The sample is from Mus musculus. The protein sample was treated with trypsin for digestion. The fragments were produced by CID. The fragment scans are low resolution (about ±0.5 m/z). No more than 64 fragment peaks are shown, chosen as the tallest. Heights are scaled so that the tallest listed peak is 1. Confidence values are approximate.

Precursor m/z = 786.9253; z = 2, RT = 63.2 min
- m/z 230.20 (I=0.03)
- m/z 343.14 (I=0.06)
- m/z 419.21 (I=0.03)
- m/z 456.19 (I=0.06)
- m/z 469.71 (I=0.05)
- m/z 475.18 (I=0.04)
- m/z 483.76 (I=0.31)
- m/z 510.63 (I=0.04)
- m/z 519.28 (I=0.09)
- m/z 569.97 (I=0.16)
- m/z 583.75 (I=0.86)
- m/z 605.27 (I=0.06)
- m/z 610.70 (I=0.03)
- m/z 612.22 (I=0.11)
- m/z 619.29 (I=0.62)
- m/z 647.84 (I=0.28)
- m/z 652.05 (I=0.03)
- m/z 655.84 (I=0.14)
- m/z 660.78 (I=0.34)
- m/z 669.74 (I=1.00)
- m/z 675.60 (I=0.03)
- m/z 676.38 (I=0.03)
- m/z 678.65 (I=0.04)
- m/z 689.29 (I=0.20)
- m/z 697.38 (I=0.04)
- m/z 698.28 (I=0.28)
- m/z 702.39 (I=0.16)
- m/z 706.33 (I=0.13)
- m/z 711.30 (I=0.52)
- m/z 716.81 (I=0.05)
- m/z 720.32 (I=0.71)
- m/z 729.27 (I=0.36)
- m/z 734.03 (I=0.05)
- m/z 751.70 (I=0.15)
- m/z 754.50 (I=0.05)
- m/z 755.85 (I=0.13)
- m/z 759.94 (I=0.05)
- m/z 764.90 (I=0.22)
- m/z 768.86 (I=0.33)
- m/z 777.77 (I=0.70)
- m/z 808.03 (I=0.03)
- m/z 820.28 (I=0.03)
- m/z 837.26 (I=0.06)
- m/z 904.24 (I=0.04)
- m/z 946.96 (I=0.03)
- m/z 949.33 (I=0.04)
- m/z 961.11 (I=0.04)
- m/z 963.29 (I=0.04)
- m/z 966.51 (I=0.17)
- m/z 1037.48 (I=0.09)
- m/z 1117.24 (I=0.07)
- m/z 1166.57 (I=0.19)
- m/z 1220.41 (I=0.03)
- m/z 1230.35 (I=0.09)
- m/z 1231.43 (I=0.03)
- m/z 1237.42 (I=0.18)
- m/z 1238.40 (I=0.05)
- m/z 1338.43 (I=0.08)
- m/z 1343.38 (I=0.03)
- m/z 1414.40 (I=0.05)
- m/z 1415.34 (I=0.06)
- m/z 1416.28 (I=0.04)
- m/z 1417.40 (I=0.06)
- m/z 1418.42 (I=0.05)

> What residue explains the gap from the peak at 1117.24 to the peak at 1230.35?
Difference 113.11, in line with leucine or isoleucine (L/I) (residue mass 113.08).

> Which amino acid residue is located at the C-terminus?
D = aspartate.

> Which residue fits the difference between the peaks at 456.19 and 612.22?
Peak-to-peak difference 156.03; matches arginine (R), residue mass 156.10.

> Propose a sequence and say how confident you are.
  (+229.16)-LIRGPAEAEATTD, 0.99

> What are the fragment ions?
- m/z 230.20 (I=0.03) unassigned
- m/z 343.14 (I=0.06) b_1
- m/z 419.21 (I=0.03) unassigned
- m/z 456.19 (I=0.06) b_2
- m/z 469.71 (I=0.05) unassigned
- m/z 475.18 (I=0.04) unassigned
- m/z 483.76 (I=0.31) b_7²⁺
- m/z 510.63 (I=0.04) unassigned
- m/z 519.28 (I=0.09) b_8²⁺
- m/z 569.97 (I=0.16) unassigned
- m/z 583.75 (I=0.86) b_9²⁺
- m/z 605.27 (I=0.06) unassigned
- m/z 610.70 (I=0.03) unassigned
- m/z 612.22 (I=0.11) b_3
- m/z 619.29 (I=0.62) b_10²⁺
- m/z 647.84 (I=0.28) unassigned
- m/z 652.05 (I=0.03) unassigned
- m/z 655.84 (I=0.14) unassigned
- m/z 660.78 (I=0.34) unassigned
- m/z 669.74 (I=1.00) b_11²⁺
- m/z 675.60 (I=0.03) unassigned
- m/z 676.38 (I=0.03) unassigned
- m/z 678.65 (I=0.04) unassigned
- m/z 689.29 (I=0.20) unassigned
- m/z 697.38 (I=0.04) unassigned
- m/z 698.28 (I=0.28) unassigned
- m/z 702.39 (I=0.16) unassigned
- m/z 706.33 (I=0.13) unassigned
- m/z 711.30 (I=0.52) unassigned
- m/z 716.81 (I=0.05) unassigned
- m/z 720.32 (I=0.71) b_12²⁺
- m/z 729.27 (I=0.36) unassigned
- m/z 734.03 (I=0.05) unassigned
- m/z 751.70 (I=0.15) unassigned
- m/z 754.50 (I=0.05) unassigned
- m/z 755.85 (I=0.13) unassigned
- m/z 759.94 (I=0.05) unassigned
- m/z 764.90 (I=0.22) unassigned
- m/z 768.86 (I=0.33) unassigned
- m/z 777.77 (I=0.70) precursor-H2O²⁺
- m/z 808.03 (I=0.03) unassigned
- m/z 820.28 (I=0.03) b_6-NH3
- m/z 837.26 (I=0.06) b_6
- m/z 904.24 (I=0.04) y_9
- m/z 946.96 (I=0.03) unassigned
- m/z 949.33 (I=0.04) b_7-NH3
- m/z 961.11 (I=0.04) unassigned
- m/z 963.29 (I=0.04) unassigned
- m/z 966.51 (I=0.17) b_7
- m/z 1037.48 (I=0.09) b_8
- m/z 1117.24 (I=0.07) y_11
- m/z 1166.57 (I=0.19) b_9
- m/z 1220.41 (I=0.03) b_10-NH3
- m/z 1230.35 (I=0.09) y_12
- m/z 1231.43 (I=0.03) y_12 M+1
- m/z 1237.42 (I=0.18) b_10
- m/z 1238.40 (I=0.05) b_10 M+1
- m/z 1338.43 (I=0.08) b_11
- m/z 1343.38 (I=0.03) unassigned
- m/z 1414.40 (I=0.05) unassigned
- m/z 1415.34 (I=0.06) unassigned
- m/z 1416.28 (I=0.04) unassigned
- m/z 1417.40 (I=0.06) unassigned
- m/z 1418.42 (I=0.05) unassigned

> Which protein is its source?
Twinfilin-1 (Twf1, Q91YR1), residues 338 to 350.

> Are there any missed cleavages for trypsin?
Missed cleavage count: 1; located after R3.

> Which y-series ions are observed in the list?
y9, y11 and y12.

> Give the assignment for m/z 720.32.
Peak m/z 720.32 -> b_12²⁺: the first 12 residues (LIRGPAEAEATT), charge 2+.